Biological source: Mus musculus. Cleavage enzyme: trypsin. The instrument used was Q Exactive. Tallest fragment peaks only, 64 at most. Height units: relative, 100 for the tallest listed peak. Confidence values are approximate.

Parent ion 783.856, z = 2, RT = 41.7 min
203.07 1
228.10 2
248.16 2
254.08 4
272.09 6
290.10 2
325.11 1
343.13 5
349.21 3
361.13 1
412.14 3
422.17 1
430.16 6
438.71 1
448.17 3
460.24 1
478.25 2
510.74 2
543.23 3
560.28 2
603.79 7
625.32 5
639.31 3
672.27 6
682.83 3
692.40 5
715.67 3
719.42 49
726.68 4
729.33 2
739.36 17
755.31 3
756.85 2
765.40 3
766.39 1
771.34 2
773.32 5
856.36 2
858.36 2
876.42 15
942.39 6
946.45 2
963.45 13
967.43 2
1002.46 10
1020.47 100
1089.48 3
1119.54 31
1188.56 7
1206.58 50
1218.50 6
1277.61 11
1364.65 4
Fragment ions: 248.16: y2; 349.21: y3; 478.25: y4; 625.32: y5; 739.36: y6; 876.42: y7; 438.71: y7++; 963.45: y8; 1020.47: y9; 510.74: y9++; 1119.54: y10; 560.28: y10++; 1206.58: y11; 603.79: y11++; 1277.61: y12; 639.31: y12++; 1364.65: y13; 682.83: y13++; 203.07: b2; 290.10: b3; 361.13: b4; 448.17: b5; 942.39: b10; 1218.50: b12; 460.24: y4-H2O; 1002.46: y9-H2O; 1188.56: y11-H2O; 272.09: b3-H2O; 343.13: b4-H2O; 430.16: b5-H2O
Candidate sequences:
  DSSASVGSHNFETTK (99%)
PTMs: none
Intensity explained: 75%
Backbone bonds with an ion: 12 of 14
Organism: Mus musculus
Observed mass: 1565.697 Da
Stretches of unproven order: D1-S2, T14-K15